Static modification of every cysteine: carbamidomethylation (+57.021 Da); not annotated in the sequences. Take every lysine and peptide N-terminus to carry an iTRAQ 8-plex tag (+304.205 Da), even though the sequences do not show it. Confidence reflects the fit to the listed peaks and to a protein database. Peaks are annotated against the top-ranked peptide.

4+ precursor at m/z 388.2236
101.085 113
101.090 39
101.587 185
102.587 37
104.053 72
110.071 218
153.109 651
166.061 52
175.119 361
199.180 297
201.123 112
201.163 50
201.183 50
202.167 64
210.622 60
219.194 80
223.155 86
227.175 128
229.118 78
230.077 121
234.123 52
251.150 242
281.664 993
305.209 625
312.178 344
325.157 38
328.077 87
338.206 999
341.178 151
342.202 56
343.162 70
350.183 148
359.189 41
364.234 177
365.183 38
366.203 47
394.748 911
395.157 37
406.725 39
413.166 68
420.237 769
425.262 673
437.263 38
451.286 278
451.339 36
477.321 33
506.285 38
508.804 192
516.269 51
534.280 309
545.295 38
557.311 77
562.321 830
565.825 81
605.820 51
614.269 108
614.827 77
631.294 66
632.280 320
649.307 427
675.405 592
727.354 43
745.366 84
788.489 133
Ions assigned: 175.119: y1 +R, 312.178: y2 +H, 425.262: y3 +L, 562.321: y4 +H, 281.664: y4^2+, 675.405: y5 +L, 338.206: y5^2+, 788.489: y6 +I, 394.748: y6^2+, 451.286: y7^2+ +L, 508.804: y8^2+ +D, 565.825: y9^2+ +N, 420.237: b1 +D, 534.280: b2 +N, 649.307: b3 +D, 545.295: y4-17, 557.311: y9-17^2+, 516.269: b2-18, 631.294: b3-18, 632.280: b3-17, 745.366: b4-17, 506.285: a2, 199.180: int LI-28, 201.123: int DL-28, 223.155: int LH-28, 227.175: int LI, 229.118: int DL, 230.077: int ND, 251.150: int LH, 342.202: int DLI, 343.162: int NDL, 364.234: int ILH, 477.321: int LILH, 110.071: immonium H
Best match: DNDLILHLHR
Chance of being right: 0.99
Formula: C61[13C]7H112N21[15N]O19 | Precursor error: -1.7 ppm | Intensity explained: 76% | Bonds covered: 9 of 9 | Taxon: Phaeodactylum tricornutum | Measured neutral mass: 1548.865 Da | Order not fixed by the main ion series: none

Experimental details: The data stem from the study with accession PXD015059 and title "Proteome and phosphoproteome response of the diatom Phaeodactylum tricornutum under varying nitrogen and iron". Species sampled: Phaeodactylum tricornutum. Sample details: material: cells. Protein cleavage by trypsin. Instrument of acquisition: LTQ Orbitrap Velos.